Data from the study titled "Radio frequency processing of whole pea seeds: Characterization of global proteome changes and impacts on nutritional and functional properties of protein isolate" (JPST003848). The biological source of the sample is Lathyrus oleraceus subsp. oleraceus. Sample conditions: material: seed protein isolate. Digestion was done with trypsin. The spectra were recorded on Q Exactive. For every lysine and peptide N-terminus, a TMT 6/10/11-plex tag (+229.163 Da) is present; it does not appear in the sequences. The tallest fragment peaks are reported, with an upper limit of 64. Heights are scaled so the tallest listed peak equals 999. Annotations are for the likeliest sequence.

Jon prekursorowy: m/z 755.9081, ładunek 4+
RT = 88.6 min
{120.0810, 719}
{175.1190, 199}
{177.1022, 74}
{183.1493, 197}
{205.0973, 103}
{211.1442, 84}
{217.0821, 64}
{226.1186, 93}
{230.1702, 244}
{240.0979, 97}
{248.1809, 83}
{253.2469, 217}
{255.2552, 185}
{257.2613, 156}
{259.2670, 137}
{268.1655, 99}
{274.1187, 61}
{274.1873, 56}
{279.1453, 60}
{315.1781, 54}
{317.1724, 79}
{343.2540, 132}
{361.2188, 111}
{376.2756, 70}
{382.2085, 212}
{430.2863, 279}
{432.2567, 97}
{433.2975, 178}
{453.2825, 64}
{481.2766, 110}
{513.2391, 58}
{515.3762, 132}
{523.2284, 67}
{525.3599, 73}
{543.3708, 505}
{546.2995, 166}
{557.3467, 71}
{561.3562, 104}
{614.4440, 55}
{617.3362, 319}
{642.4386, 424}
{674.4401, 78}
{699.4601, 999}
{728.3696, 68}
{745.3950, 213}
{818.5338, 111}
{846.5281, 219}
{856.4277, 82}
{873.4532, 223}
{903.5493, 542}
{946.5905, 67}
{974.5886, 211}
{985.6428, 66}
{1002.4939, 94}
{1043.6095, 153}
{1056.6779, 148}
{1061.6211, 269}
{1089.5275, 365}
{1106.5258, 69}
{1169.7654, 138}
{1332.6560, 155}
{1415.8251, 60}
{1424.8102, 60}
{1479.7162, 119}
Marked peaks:
Imm-F	120.0810
y(1)	175.1190
int(GF-CO)	177.1022
int(PL-CO)	183.1493
int(GF)	205.0973
int(PL)	211.1442
int(SE)	217.0821
cleaved tag	230.1702
int(PLG)	268.1655
y(2)	274.1873
b(1)	343.2540
y(3)	361.2188
int(PLGN)	382.2085
b(2)	430.2863
y(4)	432.2567
int(PLGNV)	481.2766
a(3)	515.3762
b(3)-H2O	525.3599
b(3)	543.3708
y(5)	546.2995
a(4)	614.4440
y(6)	617.3362
b(4)	642.4386
b(5)	699.4601
y(7)-NH3	728.3696
y(7)	745.3950
a(6)	818.5338
b(6)	846.5281
y(8)-NH3	856.4277
y(8)	873.4532
b(7)	903.5493
a(8)	946.5905
b(8)	974.5886
y(9)	1002.4939
b(9)-H2O	1043.6095
b(9)	1061.6211
y(10)	1089.5275
y(13)	1332.6560
b(13)-H2O	1424.8102
y(14)	1479.7162
What it could be:
1. LSLVGFGASPLGNVFGSVSEQQANASVR	99%
Molecular formula: C130[13C]4H215N36[15N]O42
Precursor error: +3.4 ppm
Cleavages seen: 21 of 27
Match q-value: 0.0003
Source protein: NADP-dependent oxidoreductase domain-containing protein (KIW84_072694, A0A9D4ZWC9)
Protein's organism: Pisum sativum
Observed mass: 3019.603 Da